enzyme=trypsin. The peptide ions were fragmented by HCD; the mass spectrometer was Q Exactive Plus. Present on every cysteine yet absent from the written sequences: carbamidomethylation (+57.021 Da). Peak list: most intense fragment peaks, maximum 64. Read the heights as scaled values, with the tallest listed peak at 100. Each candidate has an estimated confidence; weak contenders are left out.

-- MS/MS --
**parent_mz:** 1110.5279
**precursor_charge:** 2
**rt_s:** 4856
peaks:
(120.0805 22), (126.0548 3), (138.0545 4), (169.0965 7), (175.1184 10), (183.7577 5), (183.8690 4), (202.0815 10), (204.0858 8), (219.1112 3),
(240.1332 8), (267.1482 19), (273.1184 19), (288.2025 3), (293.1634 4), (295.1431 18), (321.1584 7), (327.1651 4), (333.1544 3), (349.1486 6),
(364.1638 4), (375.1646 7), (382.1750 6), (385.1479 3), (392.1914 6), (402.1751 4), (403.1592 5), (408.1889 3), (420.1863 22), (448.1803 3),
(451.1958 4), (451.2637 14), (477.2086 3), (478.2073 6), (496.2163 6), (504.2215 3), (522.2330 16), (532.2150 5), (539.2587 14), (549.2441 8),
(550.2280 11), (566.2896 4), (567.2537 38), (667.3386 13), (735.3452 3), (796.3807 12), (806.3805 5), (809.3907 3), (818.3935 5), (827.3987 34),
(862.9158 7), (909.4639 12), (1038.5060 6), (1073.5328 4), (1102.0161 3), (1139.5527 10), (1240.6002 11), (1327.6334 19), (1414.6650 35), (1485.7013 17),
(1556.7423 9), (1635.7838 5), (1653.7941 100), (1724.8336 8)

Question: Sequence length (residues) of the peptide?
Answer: Its length is 20 residues.

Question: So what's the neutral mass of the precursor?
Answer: 2219.041 Da = 2 × (m/z − 1.00728).

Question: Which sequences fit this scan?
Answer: FFSNAPAASSTTELETDYIR
Estimated probability: 99%
Runners-up: none found

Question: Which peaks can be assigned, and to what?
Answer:
  175.1184 y1 +R
  288.2025 y2 +I
  451.2637 y3 +Y
  566.2896 y4 +D
  667.3386 y5 +T
  796.3807 y6 +E
  909.4639 y7 +L
  1038.5060 y8 +E
  1139.5527 y9 +T
  1240.6002 y10 +T
  1327.6334 y11 +S
  1414.6650 y12 +S
  1485.7013 y13 +A
  1556.7423 y14 +A
  1653.7941 y15 +P
  827.3987 y15(2+)
  1724.8336 y16 +A
  862.9158 y16(2+)
  295.1431 b2 +FF
  382.1750 b3 +S
  496.2163 b4 +N
  567.2537 b5 +A
  735.3452 b7 +PA
  806.3805 b8 +A
  1635.7838 y15-18
  818.3935 y15-18(2+)
  364.1638 b3-18
  478.2073 b4-18
  549.2441 b5-18
  550.2280 b5-17
  267.1482 a2
  539.2587 a5
  1102.0161 precursor-17(2+)
  169.0965 internal-AP
  202.0815 internal-SN
  240.1332 internal-APA
  273.1184 internal-SNA
  327.1651 internal-PAAS
  349.1486 internal-FSN
  420.1863 internal-FSNA
  120.0805 imm F